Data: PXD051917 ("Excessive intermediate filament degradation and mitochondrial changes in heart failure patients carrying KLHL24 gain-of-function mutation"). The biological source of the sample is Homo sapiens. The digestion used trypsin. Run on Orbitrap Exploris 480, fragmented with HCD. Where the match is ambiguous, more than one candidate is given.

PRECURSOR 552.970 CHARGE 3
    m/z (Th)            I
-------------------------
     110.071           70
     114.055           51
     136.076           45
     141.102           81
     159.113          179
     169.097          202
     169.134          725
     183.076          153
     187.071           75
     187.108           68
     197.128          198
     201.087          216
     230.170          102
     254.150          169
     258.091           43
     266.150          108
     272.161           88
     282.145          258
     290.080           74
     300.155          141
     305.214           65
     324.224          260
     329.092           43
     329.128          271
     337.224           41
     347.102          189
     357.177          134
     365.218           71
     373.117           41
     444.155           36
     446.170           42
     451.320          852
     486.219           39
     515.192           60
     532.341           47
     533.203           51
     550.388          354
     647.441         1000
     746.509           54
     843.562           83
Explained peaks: 647.441 y3, 451.320 y1, 169.134 internal PV-CO, 550.388 y2, 329.128 internal C(cam)PA, 324.224 y3++, 282.145 b3-H2O, 201.087 b2, 169.097 internal PA, 197.128 internal PV, 347.102 internal GEC(cam), 159.113 internal SV-CO, 183.076 b2-H2O, 300.155 b3, 357.177 b4, 266.150 internal PAP, 272.161 a3, 843.562 y5, 141.102 internal PA-CO, 187.071 internal GE, 290.080 internal EC(cam), 365.218 internal PAPV, 187.108 internal SV, 305.214 tag ion, 746.509 y4, 114.055 b1, 258.091 internal C(cam)P, 329.092 internal GEC(cam)-H2O, 446.170 internal VGEC(cam), 486.219 b5, 444.155 internal GEC(cam)P
Suggested sequence: (ac)-ASVGEC(cam)PAPVPVK(tmtpro)
Reliability: 0.99
Calculated mass: 1655.8877 Da; Explained intensity: 91%; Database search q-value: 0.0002; Protein: ATP synthase F(0) complex subunit f, mitochondrial (ATP5MF, P56134); Location: 2-14; Measured neutral mass: 1655.888 Da